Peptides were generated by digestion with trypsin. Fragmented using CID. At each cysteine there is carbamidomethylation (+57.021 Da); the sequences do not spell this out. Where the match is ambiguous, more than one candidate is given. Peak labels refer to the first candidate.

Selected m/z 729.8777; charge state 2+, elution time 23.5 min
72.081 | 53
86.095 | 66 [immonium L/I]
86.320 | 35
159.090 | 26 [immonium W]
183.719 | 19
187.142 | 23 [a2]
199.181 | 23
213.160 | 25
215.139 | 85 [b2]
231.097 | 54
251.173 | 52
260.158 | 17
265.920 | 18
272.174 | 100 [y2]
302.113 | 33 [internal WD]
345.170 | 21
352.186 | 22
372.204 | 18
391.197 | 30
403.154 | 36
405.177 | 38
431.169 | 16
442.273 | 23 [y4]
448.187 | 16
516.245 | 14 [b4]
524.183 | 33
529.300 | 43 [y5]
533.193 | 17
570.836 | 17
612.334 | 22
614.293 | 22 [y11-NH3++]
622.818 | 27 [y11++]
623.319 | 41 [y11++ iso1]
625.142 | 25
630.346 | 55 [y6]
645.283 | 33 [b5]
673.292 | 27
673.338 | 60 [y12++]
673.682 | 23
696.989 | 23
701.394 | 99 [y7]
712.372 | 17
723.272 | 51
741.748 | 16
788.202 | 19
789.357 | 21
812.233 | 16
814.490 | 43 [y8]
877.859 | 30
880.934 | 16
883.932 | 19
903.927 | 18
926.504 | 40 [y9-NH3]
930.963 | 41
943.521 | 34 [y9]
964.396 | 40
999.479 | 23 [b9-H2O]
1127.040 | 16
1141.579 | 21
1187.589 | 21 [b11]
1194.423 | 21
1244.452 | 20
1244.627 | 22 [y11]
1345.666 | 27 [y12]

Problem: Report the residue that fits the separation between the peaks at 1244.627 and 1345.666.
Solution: Spacing 101.039 -> threonine (T), residue mass 101.048.

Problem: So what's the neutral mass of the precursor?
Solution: Subtract 1.00728 from the m/z and multiply the result by 2: 1457.741 Da.

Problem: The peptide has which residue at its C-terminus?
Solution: Arginine, written R.

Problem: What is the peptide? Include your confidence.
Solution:
#1 ITWDELATSGLPR 99%

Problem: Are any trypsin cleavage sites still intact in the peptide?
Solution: No missed sites.

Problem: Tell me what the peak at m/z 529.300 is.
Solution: It is y5 at m/z 529.300: the last 5 residues (SGLPR), charge 1+.

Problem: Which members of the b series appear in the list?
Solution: b2, b4, b5 and b11.

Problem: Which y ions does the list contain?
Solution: y2, y4, y5, y6, y7, y8, y9, y11 and y12.